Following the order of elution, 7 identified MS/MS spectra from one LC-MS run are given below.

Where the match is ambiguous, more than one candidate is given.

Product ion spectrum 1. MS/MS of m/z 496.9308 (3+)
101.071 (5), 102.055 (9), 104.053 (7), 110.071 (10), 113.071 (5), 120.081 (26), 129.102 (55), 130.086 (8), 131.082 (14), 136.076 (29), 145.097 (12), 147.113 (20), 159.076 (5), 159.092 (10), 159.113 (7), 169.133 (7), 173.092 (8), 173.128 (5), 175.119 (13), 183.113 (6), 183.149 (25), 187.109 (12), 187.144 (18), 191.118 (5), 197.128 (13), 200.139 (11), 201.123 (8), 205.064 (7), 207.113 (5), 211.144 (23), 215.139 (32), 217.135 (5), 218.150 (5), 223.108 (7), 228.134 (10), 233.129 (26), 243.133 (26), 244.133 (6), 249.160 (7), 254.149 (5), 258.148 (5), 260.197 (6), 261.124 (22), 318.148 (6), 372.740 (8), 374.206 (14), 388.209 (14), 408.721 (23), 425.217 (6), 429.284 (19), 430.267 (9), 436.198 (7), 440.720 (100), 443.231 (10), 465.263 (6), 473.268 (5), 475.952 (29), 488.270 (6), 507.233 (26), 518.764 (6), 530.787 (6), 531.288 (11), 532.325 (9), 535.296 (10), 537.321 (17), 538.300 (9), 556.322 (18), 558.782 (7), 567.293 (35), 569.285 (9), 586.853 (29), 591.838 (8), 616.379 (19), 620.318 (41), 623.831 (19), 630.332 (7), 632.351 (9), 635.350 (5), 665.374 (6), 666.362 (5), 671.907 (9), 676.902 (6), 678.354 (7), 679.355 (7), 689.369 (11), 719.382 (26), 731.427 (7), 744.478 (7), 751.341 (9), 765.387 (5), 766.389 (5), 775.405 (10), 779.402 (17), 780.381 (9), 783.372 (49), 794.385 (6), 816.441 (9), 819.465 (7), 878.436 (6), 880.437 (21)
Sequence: IELPNKDM(+15.99)PFLR
Match confidence: 0.90
Precursor neutral mass: 1487.771 Da
Fragment matches:
102.055 imm E
104.053 imm M
120.081 imm F
175.119 y1+
215.139 a2+
243.133 b2+
258.148 y4-NH3++
518.764 y8++
532.325 y4+
558.782 y9-NH3++
567.293 y9++
623.831 y10++
679.355 y5+
794.385 y6+
Likely co-fragmented peptide: LPYLANM(+15.99)R [z=2] - b2+ 211.144, b3+ 374.206, y3+ 436.198, y4+ 507.233, y5+ 620.318, y7+ 880.437

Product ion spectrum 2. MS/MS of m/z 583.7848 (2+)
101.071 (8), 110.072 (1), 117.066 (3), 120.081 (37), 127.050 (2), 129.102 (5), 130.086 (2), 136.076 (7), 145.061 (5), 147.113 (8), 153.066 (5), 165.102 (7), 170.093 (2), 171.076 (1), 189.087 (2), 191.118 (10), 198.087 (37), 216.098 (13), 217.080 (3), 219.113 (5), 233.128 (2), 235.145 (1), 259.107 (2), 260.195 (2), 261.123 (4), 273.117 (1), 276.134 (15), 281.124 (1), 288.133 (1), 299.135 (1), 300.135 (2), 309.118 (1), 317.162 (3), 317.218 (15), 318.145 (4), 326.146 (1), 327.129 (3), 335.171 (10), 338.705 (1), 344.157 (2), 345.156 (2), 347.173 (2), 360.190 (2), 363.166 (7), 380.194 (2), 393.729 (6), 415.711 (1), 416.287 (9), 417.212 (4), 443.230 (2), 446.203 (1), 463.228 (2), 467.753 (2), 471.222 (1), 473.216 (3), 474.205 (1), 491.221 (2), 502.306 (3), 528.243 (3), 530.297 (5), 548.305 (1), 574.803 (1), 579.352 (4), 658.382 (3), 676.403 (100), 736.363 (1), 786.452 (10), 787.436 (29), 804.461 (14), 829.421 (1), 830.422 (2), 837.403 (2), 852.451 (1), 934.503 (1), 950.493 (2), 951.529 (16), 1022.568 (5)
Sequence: SELTDIMTEK
Match confidence: 0.90
From protein: Polysaccharide export protein (DWX27_05095, A0AAQ0RTZ0); Precursor neutral mass: 1165.555 Da
Fragment matches:
129.102 y1-H2O+
130.086 y1-NH3+
147.113 y1+
189.087 a2+
217.080 b2+
491.221 y4-NH3+
736.363 y6+
837.403 y7+
950.493 y8+
Likely co-fragmented peptide: GSAFQPYVGLK [z=2] - b2+ 145.061, b3+ 216.098, y2+ 260.195, y3+ 317.218, b4+ 363.166, y4+ 416.287, y5+ 579.352, y6+ 676.403, y7+ 804.461, y8+ 951.529, y9+ 1022.568

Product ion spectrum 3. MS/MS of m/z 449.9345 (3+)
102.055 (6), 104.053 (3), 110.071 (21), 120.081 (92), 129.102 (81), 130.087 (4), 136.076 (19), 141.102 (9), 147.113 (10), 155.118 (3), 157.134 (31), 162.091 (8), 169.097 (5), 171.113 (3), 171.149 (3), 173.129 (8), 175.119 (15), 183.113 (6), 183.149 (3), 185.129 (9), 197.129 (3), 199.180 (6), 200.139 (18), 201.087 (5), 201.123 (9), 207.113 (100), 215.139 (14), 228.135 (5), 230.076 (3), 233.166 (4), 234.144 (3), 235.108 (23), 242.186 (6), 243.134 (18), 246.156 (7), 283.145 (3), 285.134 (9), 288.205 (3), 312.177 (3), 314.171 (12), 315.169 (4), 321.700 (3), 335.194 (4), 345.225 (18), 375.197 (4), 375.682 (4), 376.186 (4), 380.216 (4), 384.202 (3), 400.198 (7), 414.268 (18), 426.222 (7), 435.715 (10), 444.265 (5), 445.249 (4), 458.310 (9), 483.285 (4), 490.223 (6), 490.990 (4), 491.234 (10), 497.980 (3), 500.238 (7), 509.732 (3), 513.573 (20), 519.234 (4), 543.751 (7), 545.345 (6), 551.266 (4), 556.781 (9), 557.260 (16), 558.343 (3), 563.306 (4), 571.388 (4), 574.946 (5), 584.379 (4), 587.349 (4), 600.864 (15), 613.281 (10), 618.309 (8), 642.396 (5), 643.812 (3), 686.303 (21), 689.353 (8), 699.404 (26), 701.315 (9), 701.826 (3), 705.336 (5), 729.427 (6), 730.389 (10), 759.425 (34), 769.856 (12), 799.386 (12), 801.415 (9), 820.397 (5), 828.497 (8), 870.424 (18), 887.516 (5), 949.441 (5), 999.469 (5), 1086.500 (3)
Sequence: FSLLKPVIDTSK
Match confidence: 0.99
Precursor neutral mass: 1346.782 Da
Fragment matches:
120.081 imm F
129.102 y1-H2O+
130.087 y1-NH3+
147.113 y1+
207.113 a2+
234.144 y2+
235.108 b2+
335.194 y3+
380.216 y7++
444.265 y8++
563.306 y5+
600.864 y11++
759.425 y7+
887.516 y8+
Likely co-fragmented peptide: AYFHVSPSIGIR [z=3] - y1+ 175.119, y2+ 288.205, y3+ 345.225, y4+ 458.310, b4+ 519.234, y6+ 642.396, b6+ 705.336, y7+ 729.427, y8+ 828.497

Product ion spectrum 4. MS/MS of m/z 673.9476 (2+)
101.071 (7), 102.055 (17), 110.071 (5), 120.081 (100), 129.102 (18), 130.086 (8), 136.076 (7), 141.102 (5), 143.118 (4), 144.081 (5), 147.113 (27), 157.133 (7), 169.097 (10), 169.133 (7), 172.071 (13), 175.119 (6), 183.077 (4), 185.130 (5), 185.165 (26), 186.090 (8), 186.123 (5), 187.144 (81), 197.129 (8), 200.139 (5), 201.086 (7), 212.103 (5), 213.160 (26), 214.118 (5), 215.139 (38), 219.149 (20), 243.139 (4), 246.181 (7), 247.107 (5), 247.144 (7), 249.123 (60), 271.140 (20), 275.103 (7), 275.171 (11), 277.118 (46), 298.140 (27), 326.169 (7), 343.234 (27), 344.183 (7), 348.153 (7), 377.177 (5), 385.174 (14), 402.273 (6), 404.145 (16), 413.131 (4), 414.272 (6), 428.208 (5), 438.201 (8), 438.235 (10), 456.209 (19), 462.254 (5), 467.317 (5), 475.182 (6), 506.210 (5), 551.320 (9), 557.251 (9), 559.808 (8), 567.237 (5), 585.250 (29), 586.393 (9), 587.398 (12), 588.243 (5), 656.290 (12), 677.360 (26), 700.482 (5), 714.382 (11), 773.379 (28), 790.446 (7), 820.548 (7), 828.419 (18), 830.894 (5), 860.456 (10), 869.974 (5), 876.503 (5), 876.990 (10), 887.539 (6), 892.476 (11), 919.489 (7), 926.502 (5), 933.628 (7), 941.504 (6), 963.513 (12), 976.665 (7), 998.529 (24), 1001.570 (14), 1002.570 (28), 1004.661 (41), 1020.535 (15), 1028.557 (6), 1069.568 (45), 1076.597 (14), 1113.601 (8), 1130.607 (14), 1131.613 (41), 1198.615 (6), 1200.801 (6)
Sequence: VVLRLPAALAPVK
Match confidence: 0.90
From protein: Glycine--tRNA ligase (glyQS, A0A139KUN0); Precursor neutral mass: 1345.881 Da
Fragment matches:
129.102 y1-H2O+
130.086 y1-NH3+
147.113 y1+
246.181 y2+
343.234 y3+
414.272 y4+
467.317 b9++
820.548 b8+
933.628 b9+
976.665 a10+
1004.661 b10+
1200.801 b12+
Likely co-fragmented peptide: FEAGLNYLYGAK [z=2] - y3+ 275.171, b2+ 277.118, b3+ 348.153, y4+ 438.235, y5+ 551.320, y6+ 714.382, y9+ 998.529, y10+ 1069.568, y11+ 1198.615

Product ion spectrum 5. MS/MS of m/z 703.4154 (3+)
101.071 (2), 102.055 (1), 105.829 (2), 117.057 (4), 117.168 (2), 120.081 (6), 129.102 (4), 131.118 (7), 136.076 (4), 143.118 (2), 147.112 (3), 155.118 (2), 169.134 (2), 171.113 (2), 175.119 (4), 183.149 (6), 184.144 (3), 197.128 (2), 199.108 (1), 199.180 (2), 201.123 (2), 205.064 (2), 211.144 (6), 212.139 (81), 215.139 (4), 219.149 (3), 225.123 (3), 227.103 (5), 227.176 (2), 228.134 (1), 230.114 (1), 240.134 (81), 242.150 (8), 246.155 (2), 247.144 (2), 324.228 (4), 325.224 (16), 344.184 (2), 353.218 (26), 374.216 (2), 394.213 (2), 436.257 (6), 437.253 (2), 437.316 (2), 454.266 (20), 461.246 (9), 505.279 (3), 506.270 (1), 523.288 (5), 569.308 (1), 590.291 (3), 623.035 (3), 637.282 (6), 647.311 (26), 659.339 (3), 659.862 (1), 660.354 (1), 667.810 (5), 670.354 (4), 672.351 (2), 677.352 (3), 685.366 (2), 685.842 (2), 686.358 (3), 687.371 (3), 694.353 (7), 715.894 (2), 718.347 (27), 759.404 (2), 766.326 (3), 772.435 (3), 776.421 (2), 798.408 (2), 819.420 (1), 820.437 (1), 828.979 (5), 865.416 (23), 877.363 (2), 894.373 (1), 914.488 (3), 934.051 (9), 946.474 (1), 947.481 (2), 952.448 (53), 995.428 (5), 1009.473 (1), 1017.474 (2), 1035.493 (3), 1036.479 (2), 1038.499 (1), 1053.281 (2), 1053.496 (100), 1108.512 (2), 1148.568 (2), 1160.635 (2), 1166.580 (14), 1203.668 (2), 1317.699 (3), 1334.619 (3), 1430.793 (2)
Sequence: LQPIILLNGTNEEKLATLK
Match confidence: 0.90
From protein: Histidine--tRNA ligase (hisS, A0A3E4KQ39); Precursor neutral mass: 2107.224 Da
Fragment matches:
101.071 imm Q
102.055 imm E
129.102 y1-H2O+
147.112 y1+
225.123 b2-NH3+
242.150 b2+
623.035 y17+++
715.894 y13++
772.435 y14++
828.979 y15++
934.051 y17++
1203.668 y11+
1317.699 y12+
1430.793 y13+
Likely co-fragmented peptide: VAYTELVPEITQEPDYDK [z=3] - b2+ 171.113, y5+ 637.282, b6+ 677.352, y6+ 766.326, b7+ 776.421, y8+ 995.428, y9+ 1108.512

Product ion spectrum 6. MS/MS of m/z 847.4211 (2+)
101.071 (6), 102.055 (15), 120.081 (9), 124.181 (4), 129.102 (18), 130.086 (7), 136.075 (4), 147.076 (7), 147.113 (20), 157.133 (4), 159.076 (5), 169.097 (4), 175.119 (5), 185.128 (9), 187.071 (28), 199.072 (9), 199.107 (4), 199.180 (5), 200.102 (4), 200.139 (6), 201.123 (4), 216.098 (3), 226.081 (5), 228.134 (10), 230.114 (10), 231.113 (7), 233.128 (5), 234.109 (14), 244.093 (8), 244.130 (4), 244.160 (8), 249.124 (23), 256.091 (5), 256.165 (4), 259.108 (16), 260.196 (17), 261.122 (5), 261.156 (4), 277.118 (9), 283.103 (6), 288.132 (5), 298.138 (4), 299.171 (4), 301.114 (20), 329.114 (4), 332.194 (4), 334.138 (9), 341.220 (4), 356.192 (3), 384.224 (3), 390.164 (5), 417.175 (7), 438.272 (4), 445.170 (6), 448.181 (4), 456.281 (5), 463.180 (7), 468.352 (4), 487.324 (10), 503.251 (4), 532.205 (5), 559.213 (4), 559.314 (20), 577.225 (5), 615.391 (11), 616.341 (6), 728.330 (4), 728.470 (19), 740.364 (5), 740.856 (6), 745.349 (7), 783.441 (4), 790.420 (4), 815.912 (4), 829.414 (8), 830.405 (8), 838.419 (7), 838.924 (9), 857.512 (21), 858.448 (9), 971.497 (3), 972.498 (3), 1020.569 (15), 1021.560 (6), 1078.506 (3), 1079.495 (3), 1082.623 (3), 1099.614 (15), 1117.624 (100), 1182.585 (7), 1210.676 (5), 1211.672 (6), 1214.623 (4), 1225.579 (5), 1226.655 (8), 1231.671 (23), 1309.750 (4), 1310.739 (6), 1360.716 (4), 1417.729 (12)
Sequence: EFGENPYELQNILK
Match confidence: 0.90
Precursor neutral mass: 1692.828 Da
Fragment matches:
101.071 imm Q
102.055 a1+
120.081 imm F
129.102 y1-H2O+
130.086 y1-NH3+
136.075 imm Y
147.113 y1+
159.076 int. GE-CO
187.071 int. GE
200.139 int. NI-CO
216.098 int. EN-CO
226.081 int. EN-H2O
228.134 int. NI
233.128 int. PY-CO
244.093 int. EN
249.124 a2+
259.108 b2-H2O+
260.196 y2+
261.122 int. PY
277.118 b2+
283.103 int. GEN-H2O
301.114 int. GEN
334.138 b3+
341.220 int. NIL
356.192 int. LQN
390.164 int. PYE
445.170 b4-H2O+
448.181 int. FGEN
463.180 b4+
487.324 y4+
503.251 int. PYEL
559.213 b5-H2O+
559.314 y9++
577.225 b5+
615.391 y5+
616.341 y10++
728.470 y6+
745.349 int. PYELQN
838.419 precursor-H2O++
838.924 precursor-NH3++
857.512 y7+
1020.569 y8+
1099.614 y9-H2O+
1117.624 y9+
1214.623 y10-NH3+
1231.671 y10+
1360.716 y11+
1417.729 y12+

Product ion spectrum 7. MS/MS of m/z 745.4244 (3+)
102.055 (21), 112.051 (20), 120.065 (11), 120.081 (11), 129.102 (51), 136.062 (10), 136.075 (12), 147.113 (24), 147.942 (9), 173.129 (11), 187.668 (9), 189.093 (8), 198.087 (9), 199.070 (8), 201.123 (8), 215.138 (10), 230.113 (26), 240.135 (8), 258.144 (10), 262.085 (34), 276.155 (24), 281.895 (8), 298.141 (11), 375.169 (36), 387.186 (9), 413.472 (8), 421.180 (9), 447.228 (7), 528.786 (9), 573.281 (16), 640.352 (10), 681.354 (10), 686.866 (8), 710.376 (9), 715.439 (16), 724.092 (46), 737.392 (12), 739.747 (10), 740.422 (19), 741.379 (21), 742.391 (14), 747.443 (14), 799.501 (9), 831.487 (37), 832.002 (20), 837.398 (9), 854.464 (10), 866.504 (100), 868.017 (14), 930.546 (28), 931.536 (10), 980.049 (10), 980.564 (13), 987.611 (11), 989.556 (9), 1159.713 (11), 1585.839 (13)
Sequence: M(+15.99)NIKPLADRVLILPAPAEEK
Match confidence: 0.90
Precursor neutral mass: 2233.251 Da
Fragment matches:
102.055 imm E
129.102 y1-H2O+
147.113 y1+
198.087 b2-CH4SO+
240.135 int. APA
258.144 y2-H2O+
262.085 b2+
276.155 y2+
298.141 int. PAE
375.169 b3+
387.186 y3-H2O+
573.281 y5+
724.092 precursor-CH4SO+++
739.747 precursor-NH3+++
741.379 y7+
747.443 b13++
831.487 b15++
854.464 y8+
866.504 y16++
930.546 y17++
980.049 b18++

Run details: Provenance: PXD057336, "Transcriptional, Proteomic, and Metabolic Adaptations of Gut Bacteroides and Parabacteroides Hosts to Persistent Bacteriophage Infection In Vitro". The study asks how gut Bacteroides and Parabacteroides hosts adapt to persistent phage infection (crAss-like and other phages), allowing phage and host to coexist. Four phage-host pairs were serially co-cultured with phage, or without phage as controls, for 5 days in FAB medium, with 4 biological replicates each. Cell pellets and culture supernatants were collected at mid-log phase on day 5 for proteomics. Digested with trypsin. Fragmentation was carried out by HCD, with Orbitrap Exploris 480 as the instrument.